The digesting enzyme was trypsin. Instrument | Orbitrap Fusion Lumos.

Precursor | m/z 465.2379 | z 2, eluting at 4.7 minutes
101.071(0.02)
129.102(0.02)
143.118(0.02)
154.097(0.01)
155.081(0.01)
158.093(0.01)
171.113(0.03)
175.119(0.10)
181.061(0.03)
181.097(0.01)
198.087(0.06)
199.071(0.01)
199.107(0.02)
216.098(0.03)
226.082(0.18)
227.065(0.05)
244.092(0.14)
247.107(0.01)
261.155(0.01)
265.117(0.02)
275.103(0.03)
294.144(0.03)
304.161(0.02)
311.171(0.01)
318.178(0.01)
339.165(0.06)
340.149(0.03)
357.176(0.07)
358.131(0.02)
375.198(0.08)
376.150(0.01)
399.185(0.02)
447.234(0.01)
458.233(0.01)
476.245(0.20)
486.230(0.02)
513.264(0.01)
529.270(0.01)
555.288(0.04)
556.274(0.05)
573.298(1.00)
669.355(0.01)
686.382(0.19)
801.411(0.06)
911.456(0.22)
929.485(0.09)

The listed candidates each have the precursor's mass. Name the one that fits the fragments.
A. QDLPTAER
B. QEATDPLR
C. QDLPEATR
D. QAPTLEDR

Candidate A.

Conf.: 0.99
Fragment matches: a1+ = 101.071, y1-NH3+ = 158.093, PT-CO internal = 171.113, y1+ = 175.119, PT-H2O internal = 181.097, PT internal = 199.107, a2+ = 216.098, b2-H2O+ = 226.082, b2-NH3+ = 227.065, b2+ = 244.092, y2+ = 304.161, b3-H2O+ = 339.165, b3-NH3+ = 340.149, b3+ = 357.176, y3+ = 375.198, PTAE internal = 399.185, y4-H2O+ = 458.233, y4+ = 476.245, y5-NH3+ = 556.274, y5+ = 573.298, y6-NH3+ = 669.355, y6+ = 686.382, y7+ = 801.411